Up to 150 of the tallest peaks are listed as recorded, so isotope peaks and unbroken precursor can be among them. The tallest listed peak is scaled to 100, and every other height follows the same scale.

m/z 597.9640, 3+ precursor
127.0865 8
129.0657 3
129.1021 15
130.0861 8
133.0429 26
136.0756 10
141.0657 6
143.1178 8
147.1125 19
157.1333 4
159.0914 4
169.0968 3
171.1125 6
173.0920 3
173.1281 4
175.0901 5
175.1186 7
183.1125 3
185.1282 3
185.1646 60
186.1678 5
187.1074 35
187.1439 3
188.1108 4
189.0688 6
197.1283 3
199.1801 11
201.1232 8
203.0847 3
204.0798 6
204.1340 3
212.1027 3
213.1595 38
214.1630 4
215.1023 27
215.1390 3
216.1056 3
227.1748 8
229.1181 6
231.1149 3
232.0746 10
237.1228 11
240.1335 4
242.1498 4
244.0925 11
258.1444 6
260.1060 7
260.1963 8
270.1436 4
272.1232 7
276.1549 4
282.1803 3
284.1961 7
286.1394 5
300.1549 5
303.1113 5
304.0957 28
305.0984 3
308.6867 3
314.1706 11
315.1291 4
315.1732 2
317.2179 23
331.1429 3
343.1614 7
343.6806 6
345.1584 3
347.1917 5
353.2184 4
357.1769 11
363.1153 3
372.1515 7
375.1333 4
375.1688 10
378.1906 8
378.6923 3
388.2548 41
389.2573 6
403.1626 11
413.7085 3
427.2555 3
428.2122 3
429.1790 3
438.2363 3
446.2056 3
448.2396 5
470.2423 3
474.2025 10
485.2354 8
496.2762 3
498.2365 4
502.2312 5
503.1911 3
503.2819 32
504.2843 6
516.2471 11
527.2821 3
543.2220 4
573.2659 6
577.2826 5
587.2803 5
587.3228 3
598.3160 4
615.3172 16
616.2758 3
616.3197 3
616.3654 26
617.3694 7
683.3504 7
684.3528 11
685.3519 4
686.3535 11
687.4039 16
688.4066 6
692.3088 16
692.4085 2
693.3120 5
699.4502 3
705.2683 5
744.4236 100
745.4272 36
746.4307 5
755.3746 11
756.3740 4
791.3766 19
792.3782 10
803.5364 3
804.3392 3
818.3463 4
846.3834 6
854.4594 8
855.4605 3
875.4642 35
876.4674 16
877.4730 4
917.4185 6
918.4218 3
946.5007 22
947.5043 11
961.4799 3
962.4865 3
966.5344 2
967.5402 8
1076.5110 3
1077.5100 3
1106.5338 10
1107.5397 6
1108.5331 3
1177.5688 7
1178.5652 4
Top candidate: IVMGDVAC[+57.0215]AMGAIDAGLK (prob. 99%)
Calculated monoisotopic mass: 1790.8729 Da; Precursor mass error: -1.5 ppm; Bonds covered: 14 of 17; Source protein: OorA subunit of 2-oxoglutarate:acceptor oxidoreductase (COPRO5265_1079, B5Y9E3); Position in protein: 4-21; Taxon: Coprothermobacter proteolyticus; Stretches of unproven order: I1-V2, M3-D5
What each peak is: 147.1125 is y(1), 260.1963 is y(2), 317.2179 is y(3), 388.2548 is y(4), 503.2819 is y(5), 616.3654 is y(6), 308.6867 is y(6)(2+), 687.4039 is y(7), 744.4236 is y(8), 875.4642 is y(9), 438.2363 is y(9)(2+), 946.5007 is y(10), 1106.5338 is y(11), 1177.5688 is y(12), 213.1595 is b(2), 516.2471 is b(5), 615.3172 is b(6), 686.3535 is b(7), 846.3834 is b(8), 917.4185 is b(9), 129.1021 is y(1)-H2O, 130.0861 is y(1)-NH3, 498.2365 is b(5)-H2O, 185.1646 is a(2), 587.3228 is a(6), 129.0657 is int(GA), 143.1178 is int(VA-CO), 157.1333 is int(AI-CO), 171.1125 is int(VA), 175.0901 is int(AM-CO), 185.1282 is int(AI), 187.1074 is int(DV-CO), 189.0688 is int(MG), 201.1232 is int(ID-CO), 203.0847 is int(AM), 204.0798 is int(AC[+57.0215]-CO), 215.1023 is int(DV), 229.1181 is int(ID), 231.1149 is int(VM), 232.0746 is int(AC[+57.0215]), 242.1498 is int(GAI), 244.0925 is int(DAG), 260.1060 is int(AMG), 272.1232 is int(GDV), 286.1394 is int(DVA), 300.1549 is int(AID), 303.1113 is int(AC[+57.0215]A), 304.0957 is int(MGD), 331.1429 is int(VAC[+57.0215]), 343.1614 is int(GDVA), 357.1769 is int(GAID), 363.1153 is int(C[+57.0215]AM), 403.1626 is int(VMGD), 133.0429 is imm(C(cam)), 186.1678 is a(2) M+1, 188.1108 is int(DV-CO) M+1, 214.1630 is b(2) M+1, 216.1056 is int(DV) M+1, 305.0984 is int(MGD) M+1, 389.2573 is y(4) M+1, 504.2843 is y(5) M+1, 616.3197 is b(6) M+1, 617.3694 is y(6) M+1, 688.4066 is y(7) M+1, 745.4272 is y(8) M+1, 746.4307 is y(8) M+2, 876.4674 is y(9) M+1, 877.4730 is y(9) M+2, 918.4218 is b(9) M+1, 947.5043 is y(10) M+1, 1107.5397 is y(11) M+1, 1178.5652 is y(12) M+1

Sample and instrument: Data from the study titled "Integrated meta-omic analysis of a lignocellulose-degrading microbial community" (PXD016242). The sample: organism: SEM1b microbial consortium (Ruminiclostridium thermocellum, Coprothermobacter proteolyticus, Methanothermobacter thermautotrophicus and others); material: cells from culture; medium: spruce cellulose medium; time: 13 h. The proteins had been digested by trypsin. How were the spectra acquired? On Q Exactive, using HCD.